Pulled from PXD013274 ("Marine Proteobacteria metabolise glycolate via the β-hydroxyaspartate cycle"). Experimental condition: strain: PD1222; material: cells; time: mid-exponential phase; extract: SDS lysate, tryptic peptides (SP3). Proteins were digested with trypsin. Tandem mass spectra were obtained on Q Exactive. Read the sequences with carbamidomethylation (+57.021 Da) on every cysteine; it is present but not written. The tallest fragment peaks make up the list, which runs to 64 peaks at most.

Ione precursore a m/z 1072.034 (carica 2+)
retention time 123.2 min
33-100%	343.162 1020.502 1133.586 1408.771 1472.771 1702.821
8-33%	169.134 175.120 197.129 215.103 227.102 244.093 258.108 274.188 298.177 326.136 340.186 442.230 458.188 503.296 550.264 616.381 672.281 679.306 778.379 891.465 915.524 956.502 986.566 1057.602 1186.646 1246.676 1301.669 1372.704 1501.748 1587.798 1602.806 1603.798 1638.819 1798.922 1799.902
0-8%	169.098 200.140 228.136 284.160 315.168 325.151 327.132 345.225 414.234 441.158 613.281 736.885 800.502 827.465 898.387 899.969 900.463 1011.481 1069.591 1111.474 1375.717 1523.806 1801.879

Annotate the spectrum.
| m/z | ion |
|---|---|
| 175.12 | y1 |
| 345.23 | y3 |
| 503.30 | y5 |
| 616.38 | y6 |
| 800.50 | y8 |
| 915.52 | y9 |
| 986.57 | y10 |
| 1057.60 | y11 |
| 1186.65 | y12 |
| 1301.67 | y13 |
| 1372.70 | y14 |
| 1501.75 | y15 |
| 1602.81 | y16 |
| 1798.92 | y18 |
| 899.97 | y18^2 |
| 258.11 | b3 |
| 891.47 | y18-17^2 |
| 327.13 | b4-18 |
| 284.16 | internal-SPV |
| 298.18 | internal-PVT |
| 613.28 | internal-PVTEAD |
| 900.46 | y18^2 isotope |
| 1603.80 | y16 isotope |

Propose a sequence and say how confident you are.
ADASPVTEADEAADALISAGLR - confident